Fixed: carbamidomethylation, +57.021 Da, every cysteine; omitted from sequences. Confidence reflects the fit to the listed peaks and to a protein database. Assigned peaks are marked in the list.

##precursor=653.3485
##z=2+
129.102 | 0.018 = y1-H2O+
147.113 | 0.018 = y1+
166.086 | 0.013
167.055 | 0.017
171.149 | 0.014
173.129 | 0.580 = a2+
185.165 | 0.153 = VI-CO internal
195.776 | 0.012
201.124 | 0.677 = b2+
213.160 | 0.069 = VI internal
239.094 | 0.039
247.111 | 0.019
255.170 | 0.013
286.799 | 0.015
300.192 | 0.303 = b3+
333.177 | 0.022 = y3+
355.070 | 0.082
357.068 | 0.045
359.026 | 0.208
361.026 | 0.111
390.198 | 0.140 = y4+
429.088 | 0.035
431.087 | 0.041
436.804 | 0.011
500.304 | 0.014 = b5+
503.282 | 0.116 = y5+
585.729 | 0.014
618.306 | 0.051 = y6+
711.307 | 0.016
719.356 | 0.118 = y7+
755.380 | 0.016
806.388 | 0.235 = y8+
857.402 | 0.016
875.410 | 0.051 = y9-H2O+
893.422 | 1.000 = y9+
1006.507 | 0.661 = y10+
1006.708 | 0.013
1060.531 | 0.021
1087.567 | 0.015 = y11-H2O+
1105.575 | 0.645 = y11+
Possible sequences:
1) TVVISSTDLGGEK: firm
Chemical formula: C55H96N14O22
Error: +0.1 ppm
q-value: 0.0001
Protein: Pyridoxal kinase (LOC113499034, A0A7E5W3S8)
Species: Trichoplusia ni
Precursor neutral mass: 1304.682 Da
Order taken from the database: T1-V2, G11-E12

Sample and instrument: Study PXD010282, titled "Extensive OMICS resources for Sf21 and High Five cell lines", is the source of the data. The study's record names Spodoptera frugiperda and Trichoplusia ni. Sample details: strain: High Five; material: cells; extract: tryptic peptides, high pH reversed-phase prefractionated; method: MaxQuant Andromeda peak list, HCD FTMS. The proteins were cleaved with trypsin. Multiply charged fragments may be listed at their singly charged m/z, since the data were charge-deconvoluted.